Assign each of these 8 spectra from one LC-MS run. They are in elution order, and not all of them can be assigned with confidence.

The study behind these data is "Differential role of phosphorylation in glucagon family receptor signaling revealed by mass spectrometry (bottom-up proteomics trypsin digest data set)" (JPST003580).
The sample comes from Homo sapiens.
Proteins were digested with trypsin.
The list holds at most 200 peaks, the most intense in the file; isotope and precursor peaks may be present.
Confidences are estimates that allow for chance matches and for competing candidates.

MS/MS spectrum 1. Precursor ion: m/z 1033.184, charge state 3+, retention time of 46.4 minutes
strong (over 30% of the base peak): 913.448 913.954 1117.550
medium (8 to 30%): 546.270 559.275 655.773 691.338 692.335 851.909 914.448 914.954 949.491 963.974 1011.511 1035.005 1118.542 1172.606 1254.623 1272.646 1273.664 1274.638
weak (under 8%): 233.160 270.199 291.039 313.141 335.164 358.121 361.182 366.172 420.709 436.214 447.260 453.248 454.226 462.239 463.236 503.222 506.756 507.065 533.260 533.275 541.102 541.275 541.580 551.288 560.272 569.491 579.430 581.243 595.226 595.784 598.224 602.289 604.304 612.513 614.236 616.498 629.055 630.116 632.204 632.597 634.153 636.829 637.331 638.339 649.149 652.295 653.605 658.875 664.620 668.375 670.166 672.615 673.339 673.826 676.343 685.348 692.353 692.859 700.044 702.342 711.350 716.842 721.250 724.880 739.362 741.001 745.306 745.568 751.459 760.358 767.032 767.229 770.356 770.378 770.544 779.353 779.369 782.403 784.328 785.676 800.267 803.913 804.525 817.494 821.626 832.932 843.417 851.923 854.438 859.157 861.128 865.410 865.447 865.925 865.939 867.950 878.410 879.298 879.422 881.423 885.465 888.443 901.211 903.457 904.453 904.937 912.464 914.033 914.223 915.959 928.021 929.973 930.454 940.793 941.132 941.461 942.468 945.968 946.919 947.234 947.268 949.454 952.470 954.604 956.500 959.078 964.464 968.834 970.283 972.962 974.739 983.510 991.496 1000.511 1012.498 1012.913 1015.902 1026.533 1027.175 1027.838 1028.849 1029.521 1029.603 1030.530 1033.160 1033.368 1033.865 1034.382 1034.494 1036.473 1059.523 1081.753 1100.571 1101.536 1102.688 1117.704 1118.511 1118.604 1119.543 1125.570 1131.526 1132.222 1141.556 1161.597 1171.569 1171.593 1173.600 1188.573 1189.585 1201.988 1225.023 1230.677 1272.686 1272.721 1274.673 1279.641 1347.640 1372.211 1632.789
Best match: IFPPETSASVAATPPPSTASAPAAVNSSASADK (90%)
Mods: none | Formula: C134H213N35O49 | Theoretical neutral mass: 3096.5251 Da | Explained intensity: 34% | Protein: Poly [ADP-ribose] polymerase 1 (PARP1, P09874) | Location: 356-388 | Residues whose order the peaks leave open: I1-T6, S7-A8, P14-T18, A19-S20, P22-A23, N26-K33
Matched peaks: y8+ at 779.353, y9+ at 878.410, y10+ at 949.454, y12+ at 1117.550, y12++ at 559.275, y13+ at 1188.573, y15++ at 673.826, y20++ at 913.448, y21++ at 963.974, y23++ at 1035.005, b6+ at 685.348, b8+ at 843.417, b9+ at 930.454, b10+ at 1029.521, b11+ at 1100.571, b12+ at 1171.593, b13+ at 1272.646, y13-NH3+ at 1171.569, y20-NH3++ at 904.937, b10-H2O+ at 1011.511, b13-H2O+ at 1254.623, b17-H2O+ at 1632.789, a2+ at 233.160, p-H2O+++ at 1027.175, internal-PPSTA at 454.226, y20++ isotope at 913.954, y20++ 2nd isotope at 914.448, y20++ 3rd isotope at 914.954, b10+ isotope at 1030.530, y13+ isotope at 1189.585

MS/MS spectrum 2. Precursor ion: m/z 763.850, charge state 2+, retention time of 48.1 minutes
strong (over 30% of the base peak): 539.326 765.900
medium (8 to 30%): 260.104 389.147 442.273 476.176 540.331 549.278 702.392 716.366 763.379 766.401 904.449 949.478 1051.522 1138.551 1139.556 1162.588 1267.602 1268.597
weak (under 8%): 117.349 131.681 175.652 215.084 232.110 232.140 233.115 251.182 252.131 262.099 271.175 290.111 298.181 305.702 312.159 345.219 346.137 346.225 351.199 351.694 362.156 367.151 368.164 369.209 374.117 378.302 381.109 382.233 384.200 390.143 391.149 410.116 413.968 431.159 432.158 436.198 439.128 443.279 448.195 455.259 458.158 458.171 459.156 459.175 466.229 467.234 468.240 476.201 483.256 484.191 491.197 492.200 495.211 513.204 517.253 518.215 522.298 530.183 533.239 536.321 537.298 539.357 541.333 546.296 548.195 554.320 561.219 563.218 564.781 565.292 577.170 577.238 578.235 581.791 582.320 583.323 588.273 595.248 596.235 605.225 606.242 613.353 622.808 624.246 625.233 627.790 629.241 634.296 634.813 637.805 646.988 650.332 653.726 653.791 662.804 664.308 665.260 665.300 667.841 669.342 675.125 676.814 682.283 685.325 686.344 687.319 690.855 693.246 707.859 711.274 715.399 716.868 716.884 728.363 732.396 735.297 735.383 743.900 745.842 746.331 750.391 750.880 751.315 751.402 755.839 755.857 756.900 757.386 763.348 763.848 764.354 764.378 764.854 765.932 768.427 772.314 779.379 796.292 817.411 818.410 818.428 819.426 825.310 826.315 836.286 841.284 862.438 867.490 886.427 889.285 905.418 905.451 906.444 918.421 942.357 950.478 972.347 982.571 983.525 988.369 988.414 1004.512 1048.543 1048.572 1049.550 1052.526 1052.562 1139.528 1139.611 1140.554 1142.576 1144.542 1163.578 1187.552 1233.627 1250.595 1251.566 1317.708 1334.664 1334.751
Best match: C(+57.02)VESFSDYPPLGR (99%)
Mods: carbamidomethylation on C1 | Formula: C67H99N17O22S | Theoretical neutral mass: 1525.6871 Da | Explained intensity: 37% | Residues whose order the peaks leave open: C1-V2, G12-R13
Matched peaks: y2+ at 232.140, y3+ at 345.219, y4+ at 442.273, y5+ at 539.326, y6+ at 702.392, y6++ at 351.694, y7+ at 817.411, y8+ at 904.449, y9+ at 1051.522, y10+ at 1138.551, y11+ at 1267.602, y11++ at 634.296, b2+ at 260.104, b3+ at 389.147, b4+ at 476.176, b7+ at 825.310, b8+ at 988.369, y5-NH3+ at 522.298, y8-H2O+ at 886.427, y9-H2O++ at 517.253, b4-H2O+ at 458.171, b5-H2O+ at 605.225, a2+ at 232.110, p++ at 763.848, a2+ isotope at 233.115, y4+ isotope at 443.279, b4-H2O+ isotope at 459.175, y5+ isotope at 540.331, y5+ 2nd isotope at 541.333, p++ isotope at 764.354, p++ 2nd isotope at 764.854, y7+ isotope at 818.410, b7+ isotope at 826.315, y8+ isotope at 905.451, y9+ isotope at 1052.526, y10+ isotope at 1139.556, y10+ 2nd isotope at 1140.554, y11+ isotope at 1268.597

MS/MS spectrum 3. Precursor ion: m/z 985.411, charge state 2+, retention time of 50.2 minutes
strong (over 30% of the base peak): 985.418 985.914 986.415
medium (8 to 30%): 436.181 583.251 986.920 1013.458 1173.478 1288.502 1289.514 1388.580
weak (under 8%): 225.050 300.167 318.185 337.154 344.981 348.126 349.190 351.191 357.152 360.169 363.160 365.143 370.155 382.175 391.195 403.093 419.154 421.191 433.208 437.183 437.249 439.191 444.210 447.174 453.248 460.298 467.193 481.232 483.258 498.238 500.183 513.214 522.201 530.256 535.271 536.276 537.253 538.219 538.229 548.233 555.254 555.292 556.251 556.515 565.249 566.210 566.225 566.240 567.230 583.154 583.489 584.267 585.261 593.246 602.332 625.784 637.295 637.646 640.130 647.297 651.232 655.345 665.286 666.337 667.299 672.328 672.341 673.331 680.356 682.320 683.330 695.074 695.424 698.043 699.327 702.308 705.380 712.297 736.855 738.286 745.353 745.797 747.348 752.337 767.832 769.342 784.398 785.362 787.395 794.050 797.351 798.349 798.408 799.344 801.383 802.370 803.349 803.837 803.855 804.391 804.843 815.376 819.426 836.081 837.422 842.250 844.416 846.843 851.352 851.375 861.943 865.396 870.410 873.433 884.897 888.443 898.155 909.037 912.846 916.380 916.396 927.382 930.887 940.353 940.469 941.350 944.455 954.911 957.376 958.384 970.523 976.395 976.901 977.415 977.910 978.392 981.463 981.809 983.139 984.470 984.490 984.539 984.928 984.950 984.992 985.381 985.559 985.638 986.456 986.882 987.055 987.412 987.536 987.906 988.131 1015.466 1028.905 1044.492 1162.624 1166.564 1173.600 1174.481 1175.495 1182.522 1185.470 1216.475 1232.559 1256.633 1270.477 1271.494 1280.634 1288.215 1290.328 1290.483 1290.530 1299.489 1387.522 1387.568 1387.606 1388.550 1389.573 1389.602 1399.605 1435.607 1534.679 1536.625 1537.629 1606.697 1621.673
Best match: (+57.02)-SGYAFVDC(+57.02)PDEHWAMK (70%); something unlisted (30%)
Matched peaks: y3+ at 349.190, y4+ at 535.271, y5+ at 672.328, y7+ at 916.396, y8+ at 1013.458, y9+ at 1173.478, y10+ at 1288.502, y11+ at 1387.568, y12++ at 767.832, y13++ at 803.349, b3+ at 365.143, b4+ at 436.181, b5+ at 583.251, b6+ at 682.320, b7+ at 797.351, b8+ at 957.376, b14++ at 846.843, y10-NH3+ at 1271.494, b5-H2O+ at 565.249, a3+ at 337.154, a5+ at 555.254, p-H2O++ at 976.395, p-NH3++ at 976.901, p++ at 985.418, internal-YAF at 382.175, internal-AFVD at 433.208, internal-FVDC(+57.02) at 522.201, b4+ isotope at 437.183, y4+ isotope at 536.276, y5+ isotope at 673.331, b7+ isotope at 798.349, y13++ isotope at 803.855, b8+ isotope at 958.384, p++ isotope at 985.914, p++ 2nd isotope at 986.415, p++ 3rd isotope at 986.920, y9+ isotope at 1174.481, y10+ isotope at 1289.514

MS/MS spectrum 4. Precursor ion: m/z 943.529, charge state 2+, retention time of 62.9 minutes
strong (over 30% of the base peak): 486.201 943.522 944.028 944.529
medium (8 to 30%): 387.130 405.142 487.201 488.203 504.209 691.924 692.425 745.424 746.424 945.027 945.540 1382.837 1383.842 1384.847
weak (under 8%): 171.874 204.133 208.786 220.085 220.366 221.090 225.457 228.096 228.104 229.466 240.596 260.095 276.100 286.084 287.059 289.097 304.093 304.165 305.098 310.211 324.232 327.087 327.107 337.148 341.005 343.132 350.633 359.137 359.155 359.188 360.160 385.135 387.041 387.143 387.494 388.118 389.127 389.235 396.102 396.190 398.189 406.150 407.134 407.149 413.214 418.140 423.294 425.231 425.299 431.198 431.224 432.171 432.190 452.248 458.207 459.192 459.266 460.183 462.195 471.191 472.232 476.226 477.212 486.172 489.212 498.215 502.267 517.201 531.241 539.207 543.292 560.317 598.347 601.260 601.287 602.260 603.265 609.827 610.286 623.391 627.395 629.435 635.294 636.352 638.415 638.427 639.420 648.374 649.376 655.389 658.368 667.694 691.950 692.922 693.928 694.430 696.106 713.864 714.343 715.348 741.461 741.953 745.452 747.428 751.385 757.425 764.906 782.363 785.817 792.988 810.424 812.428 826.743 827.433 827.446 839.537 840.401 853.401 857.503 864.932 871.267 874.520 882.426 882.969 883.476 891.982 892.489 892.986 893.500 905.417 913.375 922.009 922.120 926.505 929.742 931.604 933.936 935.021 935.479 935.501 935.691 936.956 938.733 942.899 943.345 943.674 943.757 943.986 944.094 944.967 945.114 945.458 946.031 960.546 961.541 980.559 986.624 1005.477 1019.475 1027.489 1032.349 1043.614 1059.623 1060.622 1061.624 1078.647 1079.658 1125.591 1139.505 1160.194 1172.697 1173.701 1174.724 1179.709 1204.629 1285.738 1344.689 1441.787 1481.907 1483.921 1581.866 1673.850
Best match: (+57.02)-DMTVPILVSKPPVFTGK (65%); DM(+57.02)TVPILVSKPPVFTGK (5%); something unlisted (30%)
Matched peaks (top candidate): y2+ at 204.133, y4+ at 452.248, y6+ at 648.374, y7+ at 745.424, y9+ at 960.546, y10+ at 1059.623, y11+ at 1172.697, y13+ at 1382.837, y13++ at 691.924, y14+ at 1481.907, y14++ at 741.461, y16++ at 857.503, b2+ at 304.093, b3+ at 405.142, b4+ at 504.209, b5+ at 601.260, b6+ at 714.343, b7+ at 827.433, b8+ at 926.505, b14+ at 1581.866, b2-H2O+ at 286.084, b3-H2O+ at 387.130, b4-H2O+ at 486.201, a2+ at 276.100, p-NH3++ at 935.021, p++ at 943.522, internal-VPI at 310.211, internal-VPIL at 423.294, internal-PVFTG at 502.267, b2+ isotope at 305.098, b3+ isotope at 406.150, b4-H2O+ isotope at 487.201, b4-H2O+ 2nd isotope at 488.203, b5+ isotope at 602.260, y6+ isotope at 649.376, y13++ isotope at 692.425, y13++ 2nd isotope at 692.922, b6+ isotope at 715.348, y7+ isotope at 746.424, y7+ 2nd isotope at 747.428, y10+ isotope at 1060.622, y10+ 2nd isotope at 1061.624, y11+ isotope at 1173.701, y13+ isotope at 1383.842, y13+ 2nd isotope at 1384.847

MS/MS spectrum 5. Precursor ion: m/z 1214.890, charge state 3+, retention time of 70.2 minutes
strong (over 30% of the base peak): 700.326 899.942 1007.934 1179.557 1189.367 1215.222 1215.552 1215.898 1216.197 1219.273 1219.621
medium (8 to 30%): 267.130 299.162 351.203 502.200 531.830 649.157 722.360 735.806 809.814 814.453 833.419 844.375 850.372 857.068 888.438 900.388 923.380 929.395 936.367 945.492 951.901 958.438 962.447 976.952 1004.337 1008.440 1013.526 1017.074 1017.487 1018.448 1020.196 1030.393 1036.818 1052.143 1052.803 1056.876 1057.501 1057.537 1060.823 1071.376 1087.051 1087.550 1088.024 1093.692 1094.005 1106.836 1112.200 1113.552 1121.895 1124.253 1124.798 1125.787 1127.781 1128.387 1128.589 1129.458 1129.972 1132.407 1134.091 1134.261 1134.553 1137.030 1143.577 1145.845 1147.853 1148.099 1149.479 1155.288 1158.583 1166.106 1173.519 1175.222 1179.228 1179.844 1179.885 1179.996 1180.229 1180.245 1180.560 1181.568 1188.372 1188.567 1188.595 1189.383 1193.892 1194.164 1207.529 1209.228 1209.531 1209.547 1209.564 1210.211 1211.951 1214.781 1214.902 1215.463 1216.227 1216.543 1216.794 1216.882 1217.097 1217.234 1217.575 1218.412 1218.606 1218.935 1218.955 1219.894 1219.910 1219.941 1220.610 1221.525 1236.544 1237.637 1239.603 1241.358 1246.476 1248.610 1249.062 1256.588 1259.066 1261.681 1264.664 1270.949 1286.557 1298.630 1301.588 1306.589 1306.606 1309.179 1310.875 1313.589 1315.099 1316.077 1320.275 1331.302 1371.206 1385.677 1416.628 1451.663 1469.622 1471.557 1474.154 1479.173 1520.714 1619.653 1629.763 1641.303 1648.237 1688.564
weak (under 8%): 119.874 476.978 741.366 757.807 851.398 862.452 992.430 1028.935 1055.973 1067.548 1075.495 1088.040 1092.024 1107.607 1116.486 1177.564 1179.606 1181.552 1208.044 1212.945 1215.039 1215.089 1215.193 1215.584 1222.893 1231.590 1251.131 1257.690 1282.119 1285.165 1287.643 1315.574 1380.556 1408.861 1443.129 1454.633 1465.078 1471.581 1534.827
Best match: (+57.02)-HDSEQDNSDNNTIFVQGLGENVTIESVADYFK (30%); HDSEQDNSDNNTIFVQGLGENVTIESVAD(+57.02)YFK (5%); something unlisted (65%)
Matched peaks (top candidate): y8+ at 958.438, y12+ at 1385.677, b23++ at 1286.557, b19-H2O++ at 1055.973, p-NH3+++ at 1209.228, p-NH3+++ isotope at 1209.564

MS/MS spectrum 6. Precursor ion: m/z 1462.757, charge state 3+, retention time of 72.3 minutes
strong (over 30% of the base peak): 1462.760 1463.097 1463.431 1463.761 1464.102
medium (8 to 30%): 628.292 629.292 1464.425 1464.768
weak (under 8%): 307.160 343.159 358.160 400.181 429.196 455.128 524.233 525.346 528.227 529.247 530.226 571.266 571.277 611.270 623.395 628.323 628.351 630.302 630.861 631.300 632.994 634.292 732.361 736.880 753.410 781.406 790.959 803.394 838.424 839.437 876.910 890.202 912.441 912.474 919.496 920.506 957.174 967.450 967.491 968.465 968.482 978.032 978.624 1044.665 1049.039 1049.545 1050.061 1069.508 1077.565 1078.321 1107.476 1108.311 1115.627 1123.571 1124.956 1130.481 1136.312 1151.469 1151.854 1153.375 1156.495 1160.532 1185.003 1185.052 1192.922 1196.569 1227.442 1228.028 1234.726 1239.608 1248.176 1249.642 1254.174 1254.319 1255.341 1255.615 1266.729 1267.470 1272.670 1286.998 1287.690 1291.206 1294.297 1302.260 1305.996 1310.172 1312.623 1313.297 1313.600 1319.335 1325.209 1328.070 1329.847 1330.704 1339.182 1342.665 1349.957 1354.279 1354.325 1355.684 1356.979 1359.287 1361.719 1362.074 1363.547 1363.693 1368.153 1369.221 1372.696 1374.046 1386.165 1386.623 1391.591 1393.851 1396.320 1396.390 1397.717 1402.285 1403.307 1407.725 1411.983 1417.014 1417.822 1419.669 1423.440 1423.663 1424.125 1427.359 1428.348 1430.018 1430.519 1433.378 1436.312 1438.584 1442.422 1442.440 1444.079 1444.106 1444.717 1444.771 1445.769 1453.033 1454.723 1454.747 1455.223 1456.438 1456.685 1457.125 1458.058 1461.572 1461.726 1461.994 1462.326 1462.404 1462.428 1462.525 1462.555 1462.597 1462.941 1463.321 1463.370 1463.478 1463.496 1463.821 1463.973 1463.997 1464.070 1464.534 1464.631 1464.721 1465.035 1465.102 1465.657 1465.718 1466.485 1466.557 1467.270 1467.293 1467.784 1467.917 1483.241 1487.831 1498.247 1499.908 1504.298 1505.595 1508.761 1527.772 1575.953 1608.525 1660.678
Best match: (+57.02)-AAAEEVPIEPYNIPLSQAEVIQEGSDVTLVAWGTQVHVIR (35%); something unlisted (65%)
Matched peaks: y5+ at 623.395, y17++ at 919.496, y23++ at 1254.174, y25++ at 1361.719, y38+++ at 1396.390, b4+ at 400.181, b6+ at 628.292, b8+ at 838.424, b9+ at 967.491, b13+ at 1454.723, p+++ at 1462.760, b6+ isotope at 629.292, p+++ isotope at 1463.097, p+++ 2nd isotope at 1463.431, p+++ 3rd isotope at 1463.761

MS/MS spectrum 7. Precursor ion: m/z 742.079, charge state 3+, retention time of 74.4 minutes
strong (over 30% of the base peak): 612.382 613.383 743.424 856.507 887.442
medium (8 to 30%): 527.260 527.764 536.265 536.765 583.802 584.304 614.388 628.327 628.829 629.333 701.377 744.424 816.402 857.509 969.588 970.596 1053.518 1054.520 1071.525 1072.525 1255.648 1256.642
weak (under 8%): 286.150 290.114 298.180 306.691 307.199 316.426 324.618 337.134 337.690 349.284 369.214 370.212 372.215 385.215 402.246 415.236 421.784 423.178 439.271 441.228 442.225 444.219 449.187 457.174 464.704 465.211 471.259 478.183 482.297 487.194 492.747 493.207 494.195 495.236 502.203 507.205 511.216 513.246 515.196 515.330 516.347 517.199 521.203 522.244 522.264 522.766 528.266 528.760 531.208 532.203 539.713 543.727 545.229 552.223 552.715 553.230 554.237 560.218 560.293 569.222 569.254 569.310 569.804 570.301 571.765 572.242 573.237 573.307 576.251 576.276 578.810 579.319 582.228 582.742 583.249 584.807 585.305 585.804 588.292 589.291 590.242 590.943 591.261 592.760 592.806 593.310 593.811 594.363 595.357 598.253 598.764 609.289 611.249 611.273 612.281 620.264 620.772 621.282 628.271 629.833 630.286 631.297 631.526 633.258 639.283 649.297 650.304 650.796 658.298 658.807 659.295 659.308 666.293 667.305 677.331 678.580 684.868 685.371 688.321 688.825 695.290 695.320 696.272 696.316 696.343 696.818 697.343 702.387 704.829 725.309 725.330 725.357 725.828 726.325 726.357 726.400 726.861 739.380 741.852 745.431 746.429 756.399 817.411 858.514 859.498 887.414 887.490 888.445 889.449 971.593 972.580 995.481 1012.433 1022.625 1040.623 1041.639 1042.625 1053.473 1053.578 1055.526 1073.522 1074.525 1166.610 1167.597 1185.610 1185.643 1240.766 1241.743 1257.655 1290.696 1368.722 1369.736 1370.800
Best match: FVH(+57.02)FIDAPSLALIMPIVQR (50%); (+57.02)-FVHFIDAPSLALIMPIVQR (15%); something unlisted (35%)
Matched peaks (top candidate): y3+ at 402.246, y4+ at 515.330, y5+ at 612.382, y5++ at 306.691, y6++ at 372.215, y7+ at 856.507, y8+ at 969.588, y9+ at 1040.623, b3+ at 441.228, b4+ at 588.292, b5+ at 701.377, b6+ at 816.402, b7+ at 887.442, b7++ at 444.219, b8++ at 492.747, b9+ at 1071.525, b9++ at 536.265, b10++ at 592.806, b11+ at 1255.648, b11++ at 628.327, b12+ at 1368.722, b12++ at 684.868, y2-NH3+ at 286.150, y3-NH3+ at 385.215, y5-NH3+ at 595.357, y5-NH3++ at 298.180, y6-NH3+ at 726.400, b9-H2O+ at 1053.518, b9-H2O++ at 527.260, b10-H2O+ at 1166.610, b10-H2O++ at 583.802, a4+ at 560.293, internal-APSL at 369.214, internal-PSLAL at 482.297, b9-H2O++ isotope at 527.764, b9-H2O++ 2nd isotope at 528.266, b9++ isotope at 536.765, b10-H2O++ isotope at 584.304, b10-H2O++ 2nd isotope at 584.807, b10-H2O++ 3rd isotope at 585.305, b4+ isotope at 589.291, b10++ isotope at 593.310, b10++ 2nd isotope at 593.811, y5+ isotope at 613.383, y5+ 2nd isotope at 614.388, b11++ isotope at 628.829, b11++ 2nd isotope at 629.333, b11++ 3rd isotope at 629.833, b12++ isotope at 685.371, b6+ isotope at 817.411, y7+ isotope at 857.509, y7+ 2nd isotope at 858.514, b7+ isotope at 888.445, b7+ 2nd isotope at 889.449, y8+ isotope at 970.596, y8+ 2nd isotope at 971.593, b9-H2O+ isotope at 1054.520, b9-H2O+ 2nd isotope at 1055.526, b9+ isotope at 1072.525, b9+ 2nd isotope at 1073.522, b9+ 3rd isotope at 1074.525, b11+ isotope at 1256.642, b11+ 2nd isotope at 1257.655, b12+ isotope at 1369.736

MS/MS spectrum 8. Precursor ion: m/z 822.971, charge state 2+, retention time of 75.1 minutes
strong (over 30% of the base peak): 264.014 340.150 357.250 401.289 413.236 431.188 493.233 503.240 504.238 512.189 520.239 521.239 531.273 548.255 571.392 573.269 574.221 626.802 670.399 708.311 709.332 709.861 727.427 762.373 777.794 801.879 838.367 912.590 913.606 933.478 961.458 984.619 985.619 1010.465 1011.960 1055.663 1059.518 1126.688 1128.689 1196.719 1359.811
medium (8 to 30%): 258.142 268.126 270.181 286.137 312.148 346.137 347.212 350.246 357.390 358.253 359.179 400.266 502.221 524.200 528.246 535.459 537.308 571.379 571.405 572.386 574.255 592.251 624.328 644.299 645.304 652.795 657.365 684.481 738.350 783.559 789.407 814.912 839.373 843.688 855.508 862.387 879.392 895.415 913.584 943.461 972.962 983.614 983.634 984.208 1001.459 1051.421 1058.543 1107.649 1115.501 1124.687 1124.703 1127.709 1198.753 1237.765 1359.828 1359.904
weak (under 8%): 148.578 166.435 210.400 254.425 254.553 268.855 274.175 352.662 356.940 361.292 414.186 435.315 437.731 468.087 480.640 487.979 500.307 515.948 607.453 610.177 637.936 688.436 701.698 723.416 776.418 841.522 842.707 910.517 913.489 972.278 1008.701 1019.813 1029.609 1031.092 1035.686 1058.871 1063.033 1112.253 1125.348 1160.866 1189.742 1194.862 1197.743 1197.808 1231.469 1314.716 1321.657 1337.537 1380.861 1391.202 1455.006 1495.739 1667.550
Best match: (+57.02)-EVYAAAAEVLGLILR (40%); E(+57.02)VYAAAAEVLGLILR (15%); something unlisted (45%)
Matched peaks (top candidate): y3+ at 401.289, y5+ at 571.392, y6+ at 684.481, y7+ at 783.559, y8+ at 912.590, y9+ at 983.634, y12+ at 1196.719, y13+ at 1359.811, b2+ at 286.137, b4+ at 520.239, b8+ at 862.387, b9+ at 961.458, b2-H2O+ at 268.126, b3-H2O+ at 431.188, b4-H2O+ at 502.221, b5-H2O+ at 573.269, b6-H2O+ at 644.299, b9-H2O+ at 943.461, a2+ at 258.142, internal-VLG at 270.181, b4+ isotope at 521.239, b6-H2O+ isotope at 645.304